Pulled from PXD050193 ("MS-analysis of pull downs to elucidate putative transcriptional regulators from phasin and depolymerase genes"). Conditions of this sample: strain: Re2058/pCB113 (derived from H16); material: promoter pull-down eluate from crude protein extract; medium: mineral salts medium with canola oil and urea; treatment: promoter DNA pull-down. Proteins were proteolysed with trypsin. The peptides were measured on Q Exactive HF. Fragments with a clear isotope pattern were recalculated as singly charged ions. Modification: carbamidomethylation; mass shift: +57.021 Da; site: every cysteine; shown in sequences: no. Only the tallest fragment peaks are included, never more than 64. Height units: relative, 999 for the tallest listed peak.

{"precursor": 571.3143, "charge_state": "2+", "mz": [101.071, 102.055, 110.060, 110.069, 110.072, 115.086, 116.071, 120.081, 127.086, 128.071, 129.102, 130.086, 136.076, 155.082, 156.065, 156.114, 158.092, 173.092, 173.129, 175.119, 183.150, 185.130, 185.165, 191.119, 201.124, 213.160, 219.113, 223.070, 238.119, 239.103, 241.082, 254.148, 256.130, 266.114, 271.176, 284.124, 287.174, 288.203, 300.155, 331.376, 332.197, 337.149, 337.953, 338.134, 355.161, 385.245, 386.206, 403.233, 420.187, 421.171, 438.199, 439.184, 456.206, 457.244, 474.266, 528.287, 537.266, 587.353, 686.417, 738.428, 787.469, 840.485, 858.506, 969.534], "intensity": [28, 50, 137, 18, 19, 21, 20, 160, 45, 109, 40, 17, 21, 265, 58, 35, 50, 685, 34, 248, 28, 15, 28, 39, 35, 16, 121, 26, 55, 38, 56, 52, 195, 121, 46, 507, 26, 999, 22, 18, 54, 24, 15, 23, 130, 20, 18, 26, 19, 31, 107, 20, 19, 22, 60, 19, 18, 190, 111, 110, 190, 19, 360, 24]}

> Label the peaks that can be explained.
  101.071 Imm-Q
  102.055 Imm-E
  128.071 a_1
  155.082 int(AT-H2O)
  156.065 b_1
  158.092 y_1-NH3
  173.092 int(AT)
  173.129 int(TV-CO)
  175.119 y_1
  185.130 int(IA)
  185.165 int(VI-CO)
  201.124 int(TV)
  213.160 int(VI)
  256.130 a_2
  266.114 b_2-H2O
  271.176 y_2-NH3
  284.124 b_2
  288.203 y_2
  300.155 int(IAD)
  337.149 b_3-H2O
  338.134 b_3-NH3
  355.161 b_3
  385.245 int(ATVI)
  386.206 y_3-NH3
  403.233 y_3
  438.199 b_4-H2O
  439.184 b_4-NH3
  456.206 b_4
  457.244 y_4-NH3
  474.266 y_4
  537.266 b_5-H2O
  587.353 y_5
  686.417 y_6
  787.469 y_7
  840.485 y_8-H2O
  858.506 y_8
  969.534 y_9-NH3

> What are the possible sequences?
[+26.0157]-EQATVIADIR
Match confidence: 85%
Close rivals: other (confidence 15%)